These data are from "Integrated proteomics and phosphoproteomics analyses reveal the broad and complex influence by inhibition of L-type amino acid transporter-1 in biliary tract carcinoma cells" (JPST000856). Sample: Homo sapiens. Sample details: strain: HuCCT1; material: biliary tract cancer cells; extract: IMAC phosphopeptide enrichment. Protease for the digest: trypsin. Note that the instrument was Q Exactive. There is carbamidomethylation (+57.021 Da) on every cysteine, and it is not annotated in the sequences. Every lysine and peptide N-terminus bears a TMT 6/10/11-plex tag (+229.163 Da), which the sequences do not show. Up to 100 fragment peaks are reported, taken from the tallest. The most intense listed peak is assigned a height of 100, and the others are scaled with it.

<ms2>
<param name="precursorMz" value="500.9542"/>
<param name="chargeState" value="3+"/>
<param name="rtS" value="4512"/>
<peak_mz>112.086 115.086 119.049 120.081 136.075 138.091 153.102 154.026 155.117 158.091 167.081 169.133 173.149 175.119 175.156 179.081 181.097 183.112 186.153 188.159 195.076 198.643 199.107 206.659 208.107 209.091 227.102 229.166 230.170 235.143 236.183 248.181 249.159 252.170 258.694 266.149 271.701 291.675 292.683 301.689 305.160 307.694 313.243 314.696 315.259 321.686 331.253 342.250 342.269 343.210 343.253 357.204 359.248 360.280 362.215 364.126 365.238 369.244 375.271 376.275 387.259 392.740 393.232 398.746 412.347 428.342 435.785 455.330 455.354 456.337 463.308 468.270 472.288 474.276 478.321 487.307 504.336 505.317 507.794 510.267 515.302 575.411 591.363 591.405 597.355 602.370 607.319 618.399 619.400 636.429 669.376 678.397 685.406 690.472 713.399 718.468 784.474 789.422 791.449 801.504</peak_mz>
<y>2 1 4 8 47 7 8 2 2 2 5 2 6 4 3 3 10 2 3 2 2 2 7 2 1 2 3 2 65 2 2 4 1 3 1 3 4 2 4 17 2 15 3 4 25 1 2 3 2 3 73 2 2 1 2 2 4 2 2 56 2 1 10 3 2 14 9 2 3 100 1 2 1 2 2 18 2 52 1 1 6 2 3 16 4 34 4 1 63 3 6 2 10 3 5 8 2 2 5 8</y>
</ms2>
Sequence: LIYVT[Phospho]PEK (tentative); alternatively LLYVT[Phospho]PEK (tentative)
Mass alone cannot separate the I and L versions.
Neutral mass: 1499.841 Da
Identified fragments (best match): Y immonium 136.075, internal PE-CO 199.107, internal PE-H2O 209.091, internal PE 227.102, intact tag 230.170, y3-H2O(2+) 292.683, y3(2+) 301.689, a1 315.259, y4-H3PO4(2+) 343.210, b1 343.253, y1-NH3 359.248, y1 376.275, y5-H3PO4(2+) 392.740, a2 428.342, b2 456.337, y6-H3PO4(2+) 474.276, y2-H2O 487.307, y2 505.317, a3 591.405, y3 602.370, b3 619.400, y4-H3PO4 685.406, a4 690.472, b4 718.468, y5-H3PO4 784.474, b5-H3PO4 801.504